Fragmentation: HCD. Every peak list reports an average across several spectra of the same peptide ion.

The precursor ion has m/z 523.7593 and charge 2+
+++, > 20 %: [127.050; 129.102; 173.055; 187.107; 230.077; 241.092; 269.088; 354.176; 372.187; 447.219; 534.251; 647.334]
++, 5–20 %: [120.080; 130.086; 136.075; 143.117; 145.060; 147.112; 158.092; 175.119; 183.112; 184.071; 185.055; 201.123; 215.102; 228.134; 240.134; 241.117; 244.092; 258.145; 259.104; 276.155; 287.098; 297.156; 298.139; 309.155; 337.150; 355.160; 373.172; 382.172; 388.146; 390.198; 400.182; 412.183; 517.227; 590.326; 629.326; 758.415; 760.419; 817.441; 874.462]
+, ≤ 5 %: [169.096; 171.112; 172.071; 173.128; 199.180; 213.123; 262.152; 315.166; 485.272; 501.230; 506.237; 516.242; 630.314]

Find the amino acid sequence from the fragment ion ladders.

The uncharged mass of the precursor at m/z 523.7593 (2+) is 1045.504 Da.

Start at 19.018 (water plus a proton) and follow the y series from the C-terminus:
y1 147.112: +128.094 = K
y2 276.155: +129.043 = E
y3 390.198: +114.043 = N
y4 447.219: +57.021 = G
y5 534.251: +87.032 = S
y6 647.334: +113.083 = L/I
y7 760.419: +113.085 = L/I
y8 817.441: +57.022 = G
y9 874.462: +57.021 = G
What remains between the final y ion and the whole peptide (MH+)? 172.05 = a gap that could be D + G

b series read N-terminus first; origin at a proton (1.007):
b2 173.055: +172.048 = a gap that could be D + G
b3 230.077: +57.022 = G
b4 287.098: +57.021 = G
b5 400.182: +113.084 = L/I

These steps get as far as {172.048}GGLLSGNEK, leaving the gaps open. Read L as L or I.

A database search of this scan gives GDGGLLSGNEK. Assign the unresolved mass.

- GD: calculated 172.048, observed 172.048
The whole peptide comes to 1045.504 Da, against 1045.504 measured.

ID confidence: 99%
Ion assignments: 129.102 [y_1-H2O] | 130.086 [y_1-NH3] | 143.117 [int. GL-CO] | 145.060 [a_2] | 147.112 [y_1] | 171.112 [int. GL] | 172.071 [int. GN] | 173.055 [b_2] | 173.128 [int. LS-CO] | 183.112 [int. LS-H2O] | 201.123 [int. LS] | 228.134 [int. GGL] | 230.077 [b_3] | 244.092 [int. NE] | 258.145 [y_2-H2O] | 259.104 [a_4] | 269.088 [b_4-H2O] | 276.155 [y_2] | 287.098 [b_4] | 315.166 [y_6-H2O++] | 372.187 [y_3-H2O] | 373.172 [y_3-NH3] | 382.172 [b_5-H2O] | 388.146 [int. SGNE] | 390.198 [y_3] | 400.182 [b_5] | 447.219 [y_4] | 516.242 [y_5-H2O] | 517.227 [y_5-NH3] | 534.251 [y_5] | 629.326 [y_6-H2O] | 630.314 [y_6-NH3] | 647.334 [y_6] | 760.419 [y_7] | 817.441 [y_8] | 874.462 [y_9]